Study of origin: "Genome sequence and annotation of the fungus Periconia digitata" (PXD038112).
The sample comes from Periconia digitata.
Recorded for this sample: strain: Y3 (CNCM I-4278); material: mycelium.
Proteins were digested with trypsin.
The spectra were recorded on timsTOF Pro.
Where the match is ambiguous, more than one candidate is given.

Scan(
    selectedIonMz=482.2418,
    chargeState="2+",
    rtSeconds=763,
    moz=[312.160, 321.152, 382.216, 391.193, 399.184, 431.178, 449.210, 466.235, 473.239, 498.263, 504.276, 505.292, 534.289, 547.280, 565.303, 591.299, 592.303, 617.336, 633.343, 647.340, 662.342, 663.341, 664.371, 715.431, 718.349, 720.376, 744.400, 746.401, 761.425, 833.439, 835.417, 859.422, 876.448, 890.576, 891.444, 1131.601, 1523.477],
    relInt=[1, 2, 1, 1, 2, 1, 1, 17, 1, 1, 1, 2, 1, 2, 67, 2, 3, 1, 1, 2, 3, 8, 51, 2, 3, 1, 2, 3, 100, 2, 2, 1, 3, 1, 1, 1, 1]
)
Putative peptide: SDPVVQYR
Probability correct: 99%
Other contenders: none
PTMs: none
Monoisotopic mass: 962.4821 Da
Mass error: -13.6 ppm
Matched intensity: 83%
Bond coverage: 5 of 7
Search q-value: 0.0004
From protein: Elongation factor 2 (PDIGIT_LOCUS278, A0A9W4XJB9)
Taxon: Periconia digitata
Observed mass: 962.469 Da
Termini: one end was not made by the enzyme
Residues whose order the peaks leave open: Q6-R8
Peak assignments: 466.24 is y3, 565.30 is y4, 664.37 is y5, 761.43 is y6, 876.45 is y7, 399.18 is b4, 321.15 is y2-NH3, 449.21 is y3-NH3, 647.34 is y5-NH3, 744.40 is y6-NH3, 859.42 is y7-NH3, 473.24 is p-H2O^2, 391.19 is internal VQY